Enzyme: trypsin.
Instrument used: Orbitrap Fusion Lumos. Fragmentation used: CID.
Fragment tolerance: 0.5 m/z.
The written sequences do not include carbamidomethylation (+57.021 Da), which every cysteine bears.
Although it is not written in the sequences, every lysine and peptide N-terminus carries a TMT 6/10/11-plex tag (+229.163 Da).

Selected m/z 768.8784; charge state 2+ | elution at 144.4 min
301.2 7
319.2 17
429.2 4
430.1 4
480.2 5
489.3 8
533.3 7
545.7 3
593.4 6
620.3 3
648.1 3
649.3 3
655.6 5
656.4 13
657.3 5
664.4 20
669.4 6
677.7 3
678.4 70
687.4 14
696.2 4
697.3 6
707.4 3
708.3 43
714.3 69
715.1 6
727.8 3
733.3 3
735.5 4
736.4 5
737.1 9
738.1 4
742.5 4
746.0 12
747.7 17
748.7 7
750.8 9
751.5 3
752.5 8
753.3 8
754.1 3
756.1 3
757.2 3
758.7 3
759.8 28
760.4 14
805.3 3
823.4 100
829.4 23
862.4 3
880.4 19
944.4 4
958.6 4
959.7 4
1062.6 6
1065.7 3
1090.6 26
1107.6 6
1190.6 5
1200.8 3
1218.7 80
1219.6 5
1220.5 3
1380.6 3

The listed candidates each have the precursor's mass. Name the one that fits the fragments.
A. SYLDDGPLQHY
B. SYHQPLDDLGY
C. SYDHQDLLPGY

SYLDDGPLQHY, candidate A.

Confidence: 0.99
Fragment ions:
* 301.2 = y2-H2O
* 319.2 = y2
* 429.2 = y3-H2O
* 430.1 = y3-NH3
* 480.2 = b2
* 593.4 = b3
* 678.4 = b10++
* 697.3 = y6-NH3
* 708.3 = b4
* 714.3 = y6
* 715.1 = y6 13C
* 759.8 = prec-H2O++
* 823.4 = b5
* 829.4 = y7
* 862.4 = b6-H2O
* 880.4 = b6
* 944.4 = y8
* 1062.6 = a8
* 1090.6 = b8
* 1190.6 = a9
* 1200.8 = b9-H2O
* 1218.7 = b9
* 1219.6 = b9 13C